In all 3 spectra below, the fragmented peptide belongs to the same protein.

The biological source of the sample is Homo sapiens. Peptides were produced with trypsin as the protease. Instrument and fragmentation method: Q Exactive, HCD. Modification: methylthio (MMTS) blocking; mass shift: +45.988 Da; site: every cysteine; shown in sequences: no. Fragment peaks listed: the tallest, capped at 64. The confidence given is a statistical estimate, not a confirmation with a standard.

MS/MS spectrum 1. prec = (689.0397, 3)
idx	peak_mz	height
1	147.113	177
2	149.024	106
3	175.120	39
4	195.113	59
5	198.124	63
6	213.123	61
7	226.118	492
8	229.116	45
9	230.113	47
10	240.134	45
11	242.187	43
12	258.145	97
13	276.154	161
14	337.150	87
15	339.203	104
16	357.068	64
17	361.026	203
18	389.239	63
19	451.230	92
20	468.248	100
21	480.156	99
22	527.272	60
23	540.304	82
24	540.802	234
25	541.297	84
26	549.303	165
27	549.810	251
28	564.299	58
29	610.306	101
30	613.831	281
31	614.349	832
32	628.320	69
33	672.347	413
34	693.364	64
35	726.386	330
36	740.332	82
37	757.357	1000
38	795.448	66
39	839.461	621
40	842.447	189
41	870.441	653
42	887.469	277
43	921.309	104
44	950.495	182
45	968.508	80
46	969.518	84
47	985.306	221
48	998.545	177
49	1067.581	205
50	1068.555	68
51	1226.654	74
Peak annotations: 147.113 [y1]; 198.124 [int(PQ-CO)]; 226.118 [int(PQ)]; 229.116 [int(VE)]; 242.187 [int(LK)]; 258.145 [y2-H2O]; 276.154 [y2]; 339.203 [int(PQI)]; 389.239 [y3]; 451.230 [int(PQPQ)]; 468.248 [int(PQIE)]; 527.272 [b4]; 540.304 [b9-H2O^2+]; 540.802 [b9-NH3^2+]; 549.303 [b9^2+]; 610.306 [b5-H2O]; 613.831 [b10^2+]; 614.349 [y5]; 628.320 [b5]; 726.386 [b12^2+]; 740.332 [b6-NH3]; 757.357 [b6]; 839.461 [y7]; 842.447 [a7]; 870.441 [b7]; 950.495 [y8-H2O]; 968.508 [y8]; 969.518 [y8 iso1]; 998.545 [b8]; 1067.581 [y9]; 1226.654 [b10]
Proposed peptide: RQQNTELKVEPQPQIEK
Assignment confidence: 99%

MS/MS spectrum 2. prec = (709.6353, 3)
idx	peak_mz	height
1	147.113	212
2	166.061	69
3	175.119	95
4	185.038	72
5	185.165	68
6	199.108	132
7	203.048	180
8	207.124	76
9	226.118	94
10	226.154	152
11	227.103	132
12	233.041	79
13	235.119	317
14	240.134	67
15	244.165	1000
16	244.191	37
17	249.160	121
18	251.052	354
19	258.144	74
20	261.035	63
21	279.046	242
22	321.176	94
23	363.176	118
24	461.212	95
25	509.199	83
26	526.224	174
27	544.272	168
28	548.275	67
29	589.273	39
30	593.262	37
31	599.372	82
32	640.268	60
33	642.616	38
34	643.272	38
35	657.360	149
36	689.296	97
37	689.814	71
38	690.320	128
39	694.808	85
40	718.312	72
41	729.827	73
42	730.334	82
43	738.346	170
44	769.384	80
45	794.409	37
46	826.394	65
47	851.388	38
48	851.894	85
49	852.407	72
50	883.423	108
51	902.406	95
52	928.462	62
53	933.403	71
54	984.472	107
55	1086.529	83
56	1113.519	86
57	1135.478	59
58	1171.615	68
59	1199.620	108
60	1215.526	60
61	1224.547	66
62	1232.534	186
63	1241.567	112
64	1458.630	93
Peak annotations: 147.113 [y1]; 199.108 [int(PE-CO)]; 207.124 [int(PH-CO)]; 226.118 [int(PQ)]; 226.154 [y2-H2O]; 227.103 [int(PE)]; 235.119 [int(PH)]; 244.165 [y2]; 251.052 [a2]; 261.035 [b2-H2O]; 279.046 [b2]; 363.176 [int(PHQ)]; 461.212 [int(PEPH)]; 526.224 [int(PQGQD)]; 544.272 [y5]; 589.273 [int(PEPHQ)]; 593.262 [int(PHQET)]; 689.814 [y13^2+]; 718.312 [int(PEPHQE)]; 729.827 [y14-NH3^2+]; 730.334 [y14-NH3^2+ iso1]; 738.346 [y14^2+]; 769.384 [y7]; 826.394 [y8]; 851.388 [y16^2+]; 883.423 [y9]; 984.472 [y10]; 1113.519 [y11]; 1224.547 [y12-NH3]; 1241.567 [y12]
Proposed peptide: ECFPEPHQETGGPQGQDPK
Assignment confidence: 99%

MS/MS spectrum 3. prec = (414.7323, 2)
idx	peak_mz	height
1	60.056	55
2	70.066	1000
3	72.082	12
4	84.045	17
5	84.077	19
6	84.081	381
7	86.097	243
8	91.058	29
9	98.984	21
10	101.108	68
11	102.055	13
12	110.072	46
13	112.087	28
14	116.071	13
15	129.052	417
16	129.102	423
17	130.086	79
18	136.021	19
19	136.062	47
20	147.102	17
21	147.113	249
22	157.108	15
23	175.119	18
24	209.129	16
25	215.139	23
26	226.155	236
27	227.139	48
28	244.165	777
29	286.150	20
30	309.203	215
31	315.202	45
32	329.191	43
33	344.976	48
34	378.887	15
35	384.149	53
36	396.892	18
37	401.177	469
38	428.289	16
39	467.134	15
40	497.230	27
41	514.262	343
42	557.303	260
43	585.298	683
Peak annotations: 70.066 [imm(P)]; 84.045 [imm(E-H2O)]; 84.081 [imm(K-NH3)]; 86.097 [imm(L/I)]; 101.108 [imm(K)]; 102.055 [imm(E)]; 112.087 [imm(R-NH3)]; 129.102 [y1-H2O]; 130.086 [y1-NH3]; 147.113 [y1]; 226.155 [y2-H2O]; 227.139 [y2-NH3]; 244.165 [y2]; 286.150 [b2]; 315.202 [y3]; 384.149 [b3-NH3]; 401.177 [b3]; 428.289 [y4]; 497.230 [b4-NH3]; 514.262 [b4]; 557.303 [a5]; 585.298 [b5]
Proposed peptide: REDLAPK
Assignment confidence: 99%

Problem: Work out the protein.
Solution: Hemogen (HEMGN, Q9BXL5).

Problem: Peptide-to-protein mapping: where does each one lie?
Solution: RQQNTELKVEPQPQIEK (78-94), REDLAPK (225-231), ECFPEPHQETGGPQGQDPK (421-439).

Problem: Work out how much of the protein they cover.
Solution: They cover 9% of the protein, 43 of its 484 residues.